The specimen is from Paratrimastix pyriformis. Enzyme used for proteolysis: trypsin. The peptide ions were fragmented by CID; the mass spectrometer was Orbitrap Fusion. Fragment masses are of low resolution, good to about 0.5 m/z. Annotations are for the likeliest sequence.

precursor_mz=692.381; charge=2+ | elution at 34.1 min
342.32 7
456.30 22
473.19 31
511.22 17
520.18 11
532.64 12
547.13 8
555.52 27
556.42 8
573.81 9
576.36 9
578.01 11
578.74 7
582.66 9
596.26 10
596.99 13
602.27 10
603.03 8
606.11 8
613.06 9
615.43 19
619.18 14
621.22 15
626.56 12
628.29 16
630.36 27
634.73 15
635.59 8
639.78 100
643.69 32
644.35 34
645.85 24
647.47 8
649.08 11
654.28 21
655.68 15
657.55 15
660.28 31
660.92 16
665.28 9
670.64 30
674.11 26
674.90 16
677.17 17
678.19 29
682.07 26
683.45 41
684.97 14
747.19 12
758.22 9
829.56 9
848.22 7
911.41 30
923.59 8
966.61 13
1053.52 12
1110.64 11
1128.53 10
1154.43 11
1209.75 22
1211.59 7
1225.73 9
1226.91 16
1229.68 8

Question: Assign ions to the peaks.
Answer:
mz,ion
342.32,y6-H2O++
456.30,y4-NH3 or b6++
473.19,y4
555.52,b3
556.42,b3 isotope
602.27,y5
665.28,b4-H2O
829.56,y7
911.41,b6
966.61,y8
1053.52,y9
1110.64,b8
1209.75,b9

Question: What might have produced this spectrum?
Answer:
#1 [TMT6plex]-TSHQVEQAVR: 99%